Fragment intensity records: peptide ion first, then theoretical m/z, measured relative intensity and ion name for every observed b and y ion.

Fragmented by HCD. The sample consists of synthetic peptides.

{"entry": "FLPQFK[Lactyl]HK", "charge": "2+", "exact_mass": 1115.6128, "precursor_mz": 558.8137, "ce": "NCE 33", "ms2": [[147.1128, 11, "y1"], [261.1598, 10, "b2"], [284.1717, 9, "y2"], [316.1818, 1, "y4 2+"], [380.2110, 2, "y5 2+"], [428.7374, 100, "y6 2+"], [484.2878, 8, "y3"], [485.2794, 4, "y7 2+"], [631.3562, 23, "y4"], [759.4148, 14, "y5"], [856.4676, 85, "y6"]]}

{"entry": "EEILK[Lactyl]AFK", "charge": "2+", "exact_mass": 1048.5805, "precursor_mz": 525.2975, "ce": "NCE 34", "ms2": [[147.1128, 40, "y1"], [259.0925, 35, "b2"], [294.1812, 41, "y2"], [339.7129, 9, "y5 2+"], [365.2183, 61, "y3"], [372.1765, 5, "b3"], [396.2549, 3, "y6 2+"], [565.3344, 100, "y4"], [678.4185, 93, "y5"], [791.5026, 51, "y6"], [920.5452, 3, "y7"]]}

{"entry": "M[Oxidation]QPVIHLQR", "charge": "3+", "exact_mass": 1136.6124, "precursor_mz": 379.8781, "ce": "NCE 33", "ms2": [[175.1190, 62, "y1"], [208.6344, 1, "y3 2+"], [276.1013, 6, "b2"], [277.1639, 59, "y4 2+"], [303.1775, 51, "y2"], [333.7059, 17, "y5 2+"], [383.2401, 10, "y6 2+"], [416.2616, 76, "y3"], [431.7665, 12, "y7 2+"], [553.3205, 100, "y4"], [585.3065, 1, "b5"], [666.4045, 76, "y5"], [765.4730, 30, "y6"]]}

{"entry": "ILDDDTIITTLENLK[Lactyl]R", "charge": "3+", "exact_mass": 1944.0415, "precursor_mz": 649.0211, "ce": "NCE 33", "ms2": [[175.1190, 55, "y1"], [227.1754, 22, "b2"], [342.2024, 10, "b3"], [375.2350, 18, "y2"], [457.2293, 7, "b4"], [488.3191, 18, "y3"], [572.2562, 7, "b5"], [602.3621, 61, "y4"], [673.3039, 43, "b6"], [731.4046, 100, "y5"], [786.3880, 19, "b7"], [844.4887, 51, "y6"], [945.5364, 49, "y7"], [1046.5841, 64, "y8"], [1159.6681, 19, "y9"]]}

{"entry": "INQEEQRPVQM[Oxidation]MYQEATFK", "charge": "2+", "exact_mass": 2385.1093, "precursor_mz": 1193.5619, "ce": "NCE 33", "ms2": [[147.1128, 79, "y1"], [294.1812, 100, "y2"], [356.1928, 30, "b3"], [395.2289, 89, "y3"], [466.2660, 59, "y4"], [595.3086, 63, "y5"], [886.4305, 27, "y7"], [898.4377, 63, "b7"], [1094.5588, 36, "b9"]]}

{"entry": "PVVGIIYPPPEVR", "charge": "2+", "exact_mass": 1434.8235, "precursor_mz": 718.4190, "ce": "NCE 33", "ms2": [[175.1190, 29, "y1"], [197.1284, 50, "b2"], [274.1874, 15, "y2"], [296.1969, 17, "b3"], [353.2183, 39, "b4"], [466.3024, 26, "b5"], [500.2827, 4, "y4"], [579.3865, 5, "b6"], [597.3355, 13, "y5"], [694.3882, 100, "y6"], [857.4516, 58, "y7"], [970.5356, 57, "y8"], [1083.6198, 14, "y9"], [1140.6411, 43, "y10"], [1239.7096, 28, "y11"]]}

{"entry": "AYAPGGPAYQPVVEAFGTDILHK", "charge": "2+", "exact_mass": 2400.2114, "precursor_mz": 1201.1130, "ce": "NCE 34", "ms2": [[147.1128, 9, "y1"], [235.1077, 27, "b2"], [284.1717, 28, "y2"], [306.1448, 11, "b3"], [397.2558, 22, "y3"], [403.1976, 5, "b4"], [460.2191, 18, "b5"], [510.3398, 12, "y4"], [517.2405, 10, "b6"], [614.2933, 8, "b7"], [625.3668, 9, "y5"], [726.4145, 5, "y6"], [783.4359, 21, "y7"], [848.3937, 8, "b9"], [930.5043, 12, "y8"], [1001.5414, 25, "y9"], [1048.5442, 7, "y20 2+"], [1130.5841, 16, "y10"], [1229.6525, 11, "y11"], [1425.7737, 100, "y13"], [1553.8323, 6, "y14"], [1716.8955, 6, "y15"], [1884.9855, 7, "y17"]]}

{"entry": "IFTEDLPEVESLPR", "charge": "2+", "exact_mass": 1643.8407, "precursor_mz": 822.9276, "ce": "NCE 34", "ms2": [[175.1190, 10, "y1"], [261.1598, 15, "b2"], [272.1717, 8, "y2"], [362.2074, 3, "b3"], [385.2558, 3, "y3"], [463.7507, 4, "y8 2+"], [472.2878, 9, "y4"], [601.3304, 8, "y5"], [606.2770, 4, "b5"], [700.3988, 9, "y6"], [829.4414, 4, "y7"], [926.4942, 100, "y8"], [1039.5782, 20, "y9"], [1154.6052, 22, "y10"], [1283.6478, 10, "y11"], [1384.6954, 25, "y12"], [1531.7639, 2, "y13"]]}

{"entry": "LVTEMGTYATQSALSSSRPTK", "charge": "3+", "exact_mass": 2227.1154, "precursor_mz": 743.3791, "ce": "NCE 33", "ms2": [[147.1128, 37, "y1"], [213.1598, 95, "b2"], [314.2074, 29, "b3"], [345.2133, 22, "y3"], [443.2500, 9, "b4"], [501.3144, 11, "y4"], [588.3464, 10, "y5"], [631.8386, 18, "y12 2+"], [667.3572, 9, "y13 2+"], [675.3784, 36, "y6"], [748.8888, 48, "y14 2+"], [762.4105, 91, "y7"], [799.4127, 9, "y15 2+"], [827.9234, 65, "y16 2+"], [875.4945, 54, "y8"], [893.4436, 69, "y17 2+"], [946.5316, 50, "y9"], [957.9649, 28, "y18 2+"], [1008.4888, 70, "y19 2+"], [1033.5636, 100, "y10"], [1161.6222, 58, "y11"], [1262.6699, 64, "y12"], [1333.7070, 47, "y13"], [1496.7704, 25, "y14"]]}

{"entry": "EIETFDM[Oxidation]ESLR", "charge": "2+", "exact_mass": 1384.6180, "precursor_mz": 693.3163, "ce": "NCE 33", "ms2": [[175.1190, 55, "y1"], [243.1339, 54, "b2"], [288.2030, 24, "y2"], [372.1765, 15, "b3"], [375.2350, 45, "y3"], [383.6736, 5, "y6 2+"], [457.2078, 13, "y7 2+"], [473.2242, 7, "b4"], [504.2776, 33, "y4"], [651.3130, 43, "y5"], [766.3400, 100, "y6"], [913.4084, 59, "y7"], [1014.4561, 73, "y8"], [1143.4987, 59, "y9"]]}

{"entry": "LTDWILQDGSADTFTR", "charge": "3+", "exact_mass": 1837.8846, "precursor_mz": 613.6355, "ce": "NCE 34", "ms2": [[175.1190, 90, "y1"], [215.1390, 40, "b2"], [276.1666, 15, "y2"], [330.1660, 26, "b3"], [423.2350, 37, "y3"], [516.2453, 50, "b4"], [524.2827, 79, "y4"], [629.3293, 39, "b5"], [639.3097, 100, "y5"], [710.3468, 57, "y6"], [797.3788, 44, "y7"], [854.4003, 77, "y8"], [969.4272, 72, "y9"], [1097.4858, 20, "y10"]]}

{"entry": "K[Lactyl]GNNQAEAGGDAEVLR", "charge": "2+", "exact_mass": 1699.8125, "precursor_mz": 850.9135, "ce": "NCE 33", "ms2": [[175.1190, 69, "y1"], [258.1448, 74, "b2"], [288.2030, 21, "y2"], [387.2714, 15, "y3"], [887.4581, 47, "y9"], [1016.5007, 100, "y10"]]}

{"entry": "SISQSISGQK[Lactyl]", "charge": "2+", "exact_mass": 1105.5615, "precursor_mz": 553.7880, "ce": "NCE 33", "ms2": [[201.1234, 95, "b2"], [219.1339, 100, "y1"], [288.1554, 14, "b3"], [347.1925, 21, "y2"], [404.2140, 20, "y3"], [416.2140, 4, "b4"], [491.2460, 36, "y4"], [503.2460, 12, "b5"], [604.3301, 5, "y5"], [691.3621, 6, "y6"], [888.4421, 5, "b9"], [906.4527, 18, "y8"]]}

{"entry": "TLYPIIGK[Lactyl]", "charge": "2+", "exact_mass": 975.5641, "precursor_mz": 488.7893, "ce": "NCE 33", "ms2": [[215.1390, 85, "b2"], [276.1554, 57, "y2"], [378.2024, 100, "b3"], [389.2395, 74, "y3"], [475.2551, 4, "b4"], [588.3392, 9, "b5"], [701.4232, 2, "b6"]]}